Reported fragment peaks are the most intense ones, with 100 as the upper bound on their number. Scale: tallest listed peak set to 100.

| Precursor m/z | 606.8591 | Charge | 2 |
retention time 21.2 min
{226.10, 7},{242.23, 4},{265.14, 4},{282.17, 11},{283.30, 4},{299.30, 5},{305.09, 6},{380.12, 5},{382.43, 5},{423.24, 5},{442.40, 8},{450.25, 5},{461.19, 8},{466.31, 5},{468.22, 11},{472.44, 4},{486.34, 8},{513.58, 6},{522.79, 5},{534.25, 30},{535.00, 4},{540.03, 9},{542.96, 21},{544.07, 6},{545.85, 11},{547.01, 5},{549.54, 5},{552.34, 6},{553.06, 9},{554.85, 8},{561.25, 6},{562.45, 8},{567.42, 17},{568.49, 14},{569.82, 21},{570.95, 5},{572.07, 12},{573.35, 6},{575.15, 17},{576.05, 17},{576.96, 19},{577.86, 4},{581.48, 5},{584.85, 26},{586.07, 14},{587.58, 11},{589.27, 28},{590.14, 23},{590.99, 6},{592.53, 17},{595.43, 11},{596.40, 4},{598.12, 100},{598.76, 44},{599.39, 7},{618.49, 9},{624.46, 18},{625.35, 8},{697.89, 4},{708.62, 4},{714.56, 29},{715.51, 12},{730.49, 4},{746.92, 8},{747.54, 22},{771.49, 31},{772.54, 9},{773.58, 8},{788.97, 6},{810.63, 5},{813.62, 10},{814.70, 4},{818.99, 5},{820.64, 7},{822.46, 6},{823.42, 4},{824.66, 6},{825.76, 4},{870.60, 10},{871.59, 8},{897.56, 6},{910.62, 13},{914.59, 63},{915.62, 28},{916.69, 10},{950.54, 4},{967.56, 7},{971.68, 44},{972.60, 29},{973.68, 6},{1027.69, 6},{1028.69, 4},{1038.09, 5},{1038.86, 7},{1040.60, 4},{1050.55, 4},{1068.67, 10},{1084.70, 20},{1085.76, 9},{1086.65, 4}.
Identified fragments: none
Assignment: no confident match
Neutral mass: 1211.704 Da

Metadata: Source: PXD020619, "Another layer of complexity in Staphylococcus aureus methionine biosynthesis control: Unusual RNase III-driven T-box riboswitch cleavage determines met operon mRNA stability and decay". Source species: Staphylococcus aureus subsp. aureus str. Newman. Sample details: strain: Newman; material: cells; medium: chemically defined medium without methionine; treatment: methionine addition after methionine deprivation; dose: 10 mM methionine; time: 60 min after methionine addition; method: Orbitrap Elite, label-free. The sample was digested using trypsin. MS2 fragmentation method: CID. MS2 resolution: low (0.5 m/z tolerance).